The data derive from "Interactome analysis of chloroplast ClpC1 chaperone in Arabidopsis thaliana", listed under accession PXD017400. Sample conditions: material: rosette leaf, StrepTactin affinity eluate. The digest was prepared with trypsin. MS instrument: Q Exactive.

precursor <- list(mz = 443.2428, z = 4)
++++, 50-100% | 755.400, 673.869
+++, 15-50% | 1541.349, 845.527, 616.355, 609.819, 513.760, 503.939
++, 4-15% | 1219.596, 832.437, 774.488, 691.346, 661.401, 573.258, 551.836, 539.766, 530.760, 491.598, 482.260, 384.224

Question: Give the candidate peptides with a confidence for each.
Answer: FIYDEEKALEKTRK, near certain

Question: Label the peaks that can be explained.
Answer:
y5: 661.40
y6: 774.49
y7: 845.53
y9^2+: 551.84
y10^2+: 616.36
y11^2+: 673.87
y12^2+: 755.40
y12^3+: 503.94

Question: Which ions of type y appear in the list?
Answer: y5, y6, y7, y9, y10, y11 and y12.

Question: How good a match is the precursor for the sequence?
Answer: The m/z should be 443.2413 in theory, so the error is +3.5 ppm.

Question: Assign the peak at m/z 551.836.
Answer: The signal at m/z 551.836 is annotated y9^2+: the last 9 residues (EKALEKTRK), charge 2+.